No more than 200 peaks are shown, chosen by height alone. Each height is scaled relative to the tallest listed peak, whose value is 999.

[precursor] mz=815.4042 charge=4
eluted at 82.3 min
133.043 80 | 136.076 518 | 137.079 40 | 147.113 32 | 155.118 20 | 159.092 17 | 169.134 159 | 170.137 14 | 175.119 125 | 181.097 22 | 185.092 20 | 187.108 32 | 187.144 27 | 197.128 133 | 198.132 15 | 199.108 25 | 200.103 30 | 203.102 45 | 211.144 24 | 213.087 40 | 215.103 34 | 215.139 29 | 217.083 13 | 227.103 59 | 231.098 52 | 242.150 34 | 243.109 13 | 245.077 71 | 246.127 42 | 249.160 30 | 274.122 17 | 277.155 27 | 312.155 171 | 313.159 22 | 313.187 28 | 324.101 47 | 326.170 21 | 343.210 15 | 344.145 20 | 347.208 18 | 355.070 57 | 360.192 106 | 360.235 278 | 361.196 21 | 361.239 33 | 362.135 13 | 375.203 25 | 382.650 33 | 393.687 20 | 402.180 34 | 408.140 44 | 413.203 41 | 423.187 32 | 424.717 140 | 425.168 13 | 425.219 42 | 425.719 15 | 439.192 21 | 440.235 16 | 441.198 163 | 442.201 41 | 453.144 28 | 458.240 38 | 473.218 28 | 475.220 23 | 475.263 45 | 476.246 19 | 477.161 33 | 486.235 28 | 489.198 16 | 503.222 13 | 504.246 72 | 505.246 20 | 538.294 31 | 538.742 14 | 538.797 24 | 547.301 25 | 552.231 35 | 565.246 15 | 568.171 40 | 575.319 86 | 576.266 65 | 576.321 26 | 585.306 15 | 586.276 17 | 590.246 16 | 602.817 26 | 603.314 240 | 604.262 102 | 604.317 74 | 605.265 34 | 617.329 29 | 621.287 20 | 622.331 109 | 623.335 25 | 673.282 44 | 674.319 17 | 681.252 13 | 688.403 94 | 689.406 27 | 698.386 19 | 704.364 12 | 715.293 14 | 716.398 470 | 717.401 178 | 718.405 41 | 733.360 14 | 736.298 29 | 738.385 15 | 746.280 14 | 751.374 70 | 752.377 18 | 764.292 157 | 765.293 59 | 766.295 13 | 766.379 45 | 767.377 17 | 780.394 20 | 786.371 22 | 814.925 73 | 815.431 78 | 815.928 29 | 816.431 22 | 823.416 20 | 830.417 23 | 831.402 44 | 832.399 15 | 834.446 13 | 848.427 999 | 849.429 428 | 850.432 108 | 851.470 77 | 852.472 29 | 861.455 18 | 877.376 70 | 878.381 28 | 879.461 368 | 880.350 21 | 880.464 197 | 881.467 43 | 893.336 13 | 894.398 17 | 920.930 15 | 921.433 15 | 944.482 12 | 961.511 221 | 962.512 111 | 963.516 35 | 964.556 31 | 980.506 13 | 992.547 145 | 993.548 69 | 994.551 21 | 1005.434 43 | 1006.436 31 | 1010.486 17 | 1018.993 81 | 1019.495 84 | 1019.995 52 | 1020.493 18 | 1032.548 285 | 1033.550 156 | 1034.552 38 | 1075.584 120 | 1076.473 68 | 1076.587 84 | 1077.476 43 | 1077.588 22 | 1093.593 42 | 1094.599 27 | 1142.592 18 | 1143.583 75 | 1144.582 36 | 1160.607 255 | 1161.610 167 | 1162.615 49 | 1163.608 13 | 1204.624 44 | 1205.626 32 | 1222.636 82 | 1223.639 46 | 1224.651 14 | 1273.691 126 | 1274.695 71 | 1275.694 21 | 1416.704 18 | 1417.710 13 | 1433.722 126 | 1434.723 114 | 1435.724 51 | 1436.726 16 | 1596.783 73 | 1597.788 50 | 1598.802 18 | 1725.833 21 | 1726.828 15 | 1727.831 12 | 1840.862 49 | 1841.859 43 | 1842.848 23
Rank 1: [Acetyl]-AGGYEVIYLTEPVVEYC[Carbamidomethyl]IQALPEFDGKR 90%
Mods: acetylation on the N-terminus and carbamidomethylation on C17 | Explained intensity: 52% | Bonds covered: 13 of 27 | Protein match: Putative endoplasmin-like protein (HSP90B2P, Q58FF3) | Species: Homo sapiens
Identified fragments: immonium C(cam) 133.043; immonium Y 136.076; immonium Y+i 137.079; y4^3 159.092; PV-CO internal 169.134; PV-CO internal+i 170.137; y1 175.119; LT-CO internal 187.144; PV internal 197.128; PV internal+i 198.132; EP-CO internal 199.108; a3 200.103; TE-CO internal 203.102; LP internal 211.144; TE-H2O internal 213.087; LT internal 215.139; EP internal 227.103; TE internal 231.098; IQ internal 242.150; C[Carbamidomethyl]I-CO internal 246.127; IY-CO internal 249.160; C[Carbamidomethyl]I internal 274.122; IY internal 277.155; IQA internal 313.187; YC[Carbamidomethyl] internal 324.101; EPV internal 326.170; y3-NH3 343.210; y3 360.235; y3+i 361.239; C[Carbamidomethyl]IQ internal 402.180; y7^2 424.717; y7^2+i 425.219; y7^2+2i 425.719; EYC[Carbamidomethyl] internal 453.144; y4-NH3 458.240; C[Carbamidomethyl]IQA internal 473.218; y4 475.263; PEFD internal 489.198; YC[Carbamidomethyl]IQ internal 565.246; y5 622.331; y5+i 623.335; PEFDGK internal 674.319; y6-H2O 733.360; y6 751.374; y6+i 752.377; y7-H2O 830.417; y7-NH3 831.402; y7-NH3+i 832.399; y7 848.427; y7+i 849.429; y7+2i 850.432; y8-NH3 944.482; y8 961.511; y8+i 962.512; y8+2i 963.516; y9 1032.548; y9+i 1033.550; y9+2i 1034.552; y10-H2O 1142.592; y10-NH3 1143.583; y10-NH3+i 1144.582; y10 1160.607; y10+i 1161.610; y10+2i 1162.615; y10+3i 1163.608; y11 1273.691; y11+i 1274.695; y11+2i 1275.694; b13-H2O 1416.704; b13-H2O+i 1417.710; y12 1433.722; y12+i 1434.723; y12+2i 1435.724; y12+3i 1436.726; y13 1596.783; y13+i 1597.788; y13+2i 1598.802; y14 1725.833; y14+i 1726.828; y14+2i 1727.831

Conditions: The sample material stems from Homo sapiens. Conditions of this sample: clinical group: histologically normal; time: fetal; material: ovary; extract: SDS-PAGE gel protein fractionation; method: gel fractionation, LTQ Orbitrap Velos; fraction: 08. Peptide fragmentation: HCD.